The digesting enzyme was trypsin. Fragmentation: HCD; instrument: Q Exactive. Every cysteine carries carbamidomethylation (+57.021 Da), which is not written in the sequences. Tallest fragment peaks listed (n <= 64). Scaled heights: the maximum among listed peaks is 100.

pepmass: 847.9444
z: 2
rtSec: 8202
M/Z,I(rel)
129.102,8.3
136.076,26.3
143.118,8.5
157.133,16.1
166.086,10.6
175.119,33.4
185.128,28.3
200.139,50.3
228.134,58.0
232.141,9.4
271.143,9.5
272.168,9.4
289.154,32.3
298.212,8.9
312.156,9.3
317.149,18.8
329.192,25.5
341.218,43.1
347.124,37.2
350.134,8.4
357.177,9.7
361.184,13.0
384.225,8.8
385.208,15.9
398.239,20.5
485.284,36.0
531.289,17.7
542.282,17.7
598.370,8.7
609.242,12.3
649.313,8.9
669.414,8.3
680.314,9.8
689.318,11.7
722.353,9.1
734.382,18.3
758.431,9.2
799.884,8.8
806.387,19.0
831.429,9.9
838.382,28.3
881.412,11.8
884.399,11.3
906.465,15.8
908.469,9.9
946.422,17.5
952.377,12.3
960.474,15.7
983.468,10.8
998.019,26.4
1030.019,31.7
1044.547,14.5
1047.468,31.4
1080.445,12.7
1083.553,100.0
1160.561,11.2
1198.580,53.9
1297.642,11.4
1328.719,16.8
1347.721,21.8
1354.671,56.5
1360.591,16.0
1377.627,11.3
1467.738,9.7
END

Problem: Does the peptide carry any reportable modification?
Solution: No modifications to list.

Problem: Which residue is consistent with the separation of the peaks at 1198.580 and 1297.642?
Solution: That is a gap of 99.062, so it matches valine (V) (residue mass 99.068).

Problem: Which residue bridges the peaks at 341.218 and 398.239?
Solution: The gap equals 57.021 and corresponds to glycine (G), which has a residue mass of 57.021.

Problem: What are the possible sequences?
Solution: NLIGVDPNNGAVAVADR (confidence 99%)

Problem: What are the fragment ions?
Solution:
  175.119 y1+
  200.139 a2+
  228.134 b2+
  312.156 int. VDP
  341.218 b3+
  357.177 int. AVAD
  361.184 y3+
  385.208 int. IGVD
  398.239 b4+
  531.289 y5+
  542.282 y11++
  734.382 y15++
  1083.553 y11+
  1198.580 y12+
  1297.642 y13+
  1354.671 y14+

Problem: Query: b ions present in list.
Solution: b2, b3 and b4.

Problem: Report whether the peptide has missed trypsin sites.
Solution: There are none.